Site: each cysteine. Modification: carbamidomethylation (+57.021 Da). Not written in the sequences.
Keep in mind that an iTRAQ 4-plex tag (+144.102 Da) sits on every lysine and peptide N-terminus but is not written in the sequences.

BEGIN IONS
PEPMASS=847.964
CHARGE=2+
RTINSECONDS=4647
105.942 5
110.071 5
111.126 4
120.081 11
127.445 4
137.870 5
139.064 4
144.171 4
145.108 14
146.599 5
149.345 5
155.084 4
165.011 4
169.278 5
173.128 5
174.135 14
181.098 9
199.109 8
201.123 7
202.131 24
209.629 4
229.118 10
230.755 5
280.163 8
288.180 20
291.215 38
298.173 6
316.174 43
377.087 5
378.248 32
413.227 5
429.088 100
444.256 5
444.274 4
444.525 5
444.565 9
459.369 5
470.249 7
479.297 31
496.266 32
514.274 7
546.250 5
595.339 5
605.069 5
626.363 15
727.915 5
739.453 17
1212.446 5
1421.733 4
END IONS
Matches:
* GNPTVEVDLFTSK - 0.99
Mods: only the fixed ones
Explained intensity: 62%
Bonds covered: 9 of 12
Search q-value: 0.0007
Observed mass: 1693.913 Da
Order not shown by the fragments: V5-D8
What each peak is: 316.174 [b2], 291.215 [y1], 378.248 [y2], 496.266 [b4-H2O], 479.297 [y3], 202.131 [b1], 288.180 [a2], 739.453 [y5], 626.363 [y4], 174.135 [a1], 145.108 [intact tag], 120.081 [immonium F], 229.118 [VE internal], 181.098 [PT-H2O internal], 280.163 [PTV-H2O internal], 199.109 [PT internal], 201.123 [TV internal], 514.274 [b4], 298.173 [PTV internal], 413.227 [b3], 595.339 [b5-H2O], 173.128 [TV-CO internal]

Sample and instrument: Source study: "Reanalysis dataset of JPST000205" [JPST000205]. The biological source of the sample is Homo sapiens. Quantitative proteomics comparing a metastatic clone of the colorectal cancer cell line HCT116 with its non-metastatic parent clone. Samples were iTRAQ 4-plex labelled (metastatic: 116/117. Conditions of this sample: strain: HCT116; material: cells; health: colorectal cancer; itraq mix: metastatic clone (116, 117) vs non-metastatic parent clone (114, 115). The digestion used trypsin. Instrument used: LTQ Orbitrap Velos.